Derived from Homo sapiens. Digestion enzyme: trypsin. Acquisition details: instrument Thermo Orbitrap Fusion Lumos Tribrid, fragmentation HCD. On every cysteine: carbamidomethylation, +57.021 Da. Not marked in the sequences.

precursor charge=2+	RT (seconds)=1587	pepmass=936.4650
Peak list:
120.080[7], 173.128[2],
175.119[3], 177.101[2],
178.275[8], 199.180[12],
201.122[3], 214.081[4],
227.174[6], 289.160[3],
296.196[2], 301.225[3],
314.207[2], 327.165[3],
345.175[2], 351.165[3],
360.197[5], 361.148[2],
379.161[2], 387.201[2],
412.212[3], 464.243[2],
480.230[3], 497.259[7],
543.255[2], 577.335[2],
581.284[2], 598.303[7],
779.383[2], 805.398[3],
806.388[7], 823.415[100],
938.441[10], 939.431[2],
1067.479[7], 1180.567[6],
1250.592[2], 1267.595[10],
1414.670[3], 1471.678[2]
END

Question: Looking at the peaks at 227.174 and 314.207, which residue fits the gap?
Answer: The step is 87.033; serine (S) has residue mass 87.032 and matches it.

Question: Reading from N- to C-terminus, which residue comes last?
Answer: Arginine, written R.

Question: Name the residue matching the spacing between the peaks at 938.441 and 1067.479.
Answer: Gap of 129.038 observed, consistent with residue mass 129.043 for glutamate (E).

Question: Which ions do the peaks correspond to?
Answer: imm(F) = 120.080 | int. LS-CO = 173.128 | y1 = 175.119 | a2 = 199.180 | int. LS = 201.122 | b2 = 227.174 | y2 = 289.160 | b3-H2O = 296.196 | b3 = 314.207 | int. PQT = 327.165 | int. LSSG = 345.175 | y3 = 360.197 | int. SSGF = 379.161 | y4-NH3 = 480.230 | y4 = 497.259 | y5-NH3 = 581.284 | y5 = 598.303 | y7-H2O = 805.398 | y7-NH3 = 806.388 | y7 = 823.415 | y8 = 938.441 | y9 = 1067.479 | y10 = 1180.567 | y11 = 1267.595 | y12 = 1414.670 | y13 = 1471.678

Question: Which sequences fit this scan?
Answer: LLSSGFSLEDPQTHANR, high

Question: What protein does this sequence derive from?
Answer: Heat shock protein HSP 90-alpha (HSP90AA1, P07900), residues 671 to 687.